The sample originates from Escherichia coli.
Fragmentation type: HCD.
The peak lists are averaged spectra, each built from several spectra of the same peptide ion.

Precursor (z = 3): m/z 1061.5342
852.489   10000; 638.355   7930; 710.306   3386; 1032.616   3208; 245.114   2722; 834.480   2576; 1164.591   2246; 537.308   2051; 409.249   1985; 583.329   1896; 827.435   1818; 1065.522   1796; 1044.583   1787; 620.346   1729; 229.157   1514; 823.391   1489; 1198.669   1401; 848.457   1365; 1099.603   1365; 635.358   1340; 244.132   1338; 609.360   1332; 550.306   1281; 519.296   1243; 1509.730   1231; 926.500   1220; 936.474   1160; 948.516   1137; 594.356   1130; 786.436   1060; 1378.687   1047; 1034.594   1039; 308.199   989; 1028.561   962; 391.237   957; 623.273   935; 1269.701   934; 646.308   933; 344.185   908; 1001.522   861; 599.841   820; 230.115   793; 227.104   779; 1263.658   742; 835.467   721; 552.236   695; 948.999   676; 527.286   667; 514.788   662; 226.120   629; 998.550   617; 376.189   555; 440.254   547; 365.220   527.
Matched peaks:
552.236 → y4
623.273 → y5 +A
710.306 → y6 +S
823.391 → y7 +I
936.474 → y8 +L
1065.522 → y9 +E
1164.591 → y10 +V
1263.658 → y11 +V
1378.687 → y12 +D
1509.730 → y13 +M
786.436 → b7
1028.561 → b9 +IE
514.788 → b9++
1099.603 → b10 +A
550.306 → b10++
1198.669 → b11 +V
599.841 → b11++
1269.701 → b12 +A
635.358 → b12++
646.308 → y6-CH4SO
1001.522 → y9-CH4SO
527.286 → b5-H2O
What it could be:
* SITKDQIIEAVAAM[+15.9949]SVMDVVELISAM[+15.9949]EEK [fairly confident, 90%]
* SITKDQIIEAVAAMSVM[+15.9949]DVVELISAM[+15.9949]EEK [doubtful, 5%]
PTMs: oxidation on M14 and oxidation on M26; Explained intensity: 32%; Cleavages seen: 15 of 28; Protein: Large ribosomal subunit protein bL12 (rplL, P0A7K2); Protein's organism: Escherichia coli; Order not fixed by the main ion series: S1-I7, I8-E9, A13-V16, M26-K29